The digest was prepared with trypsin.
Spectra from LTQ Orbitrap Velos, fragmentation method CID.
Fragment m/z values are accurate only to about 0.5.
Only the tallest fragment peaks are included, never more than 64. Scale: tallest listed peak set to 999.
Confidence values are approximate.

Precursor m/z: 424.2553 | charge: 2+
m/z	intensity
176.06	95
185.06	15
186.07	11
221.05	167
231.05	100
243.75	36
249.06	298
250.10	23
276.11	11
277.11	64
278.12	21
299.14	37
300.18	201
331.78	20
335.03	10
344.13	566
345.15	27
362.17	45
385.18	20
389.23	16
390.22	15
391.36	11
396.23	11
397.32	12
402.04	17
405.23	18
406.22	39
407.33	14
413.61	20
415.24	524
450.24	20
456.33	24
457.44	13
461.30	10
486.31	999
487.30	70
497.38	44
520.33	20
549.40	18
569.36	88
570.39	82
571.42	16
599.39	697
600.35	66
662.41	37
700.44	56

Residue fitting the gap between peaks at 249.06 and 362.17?
The distance between the peaks is 113.11, which fits the residue mass of leucine or isoleucine (L/I), 113.08.

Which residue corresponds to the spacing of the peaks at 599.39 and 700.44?
Gap: 101.05 | Match: threonine (T) | Residue mass: 101.05

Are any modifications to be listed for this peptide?
Nope.

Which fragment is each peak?
m/z 221.05: a2
m/z 231.05: b2-H2O
m/z 243.75: y4^2
m/z 249.06: b2
m/z 300.18: y5^2
m/z 344.13: b3-H2O
m/z 362.17: b3
m/z 415.24: precursor-H2O^2
m/z 486.31: y4
m/z 487.30: y4 M+1
m/z 599.39: y5
m/z 600.35: y5 M+1
m/z 700.44: y6

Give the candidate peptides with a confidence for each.
  FTLPITR | 99%

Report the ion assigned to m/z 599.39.
The peak at m/z 599.39 is y5: the last 5 residues (LPITR), charge 1+.

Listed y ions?
y4, y5 and y6.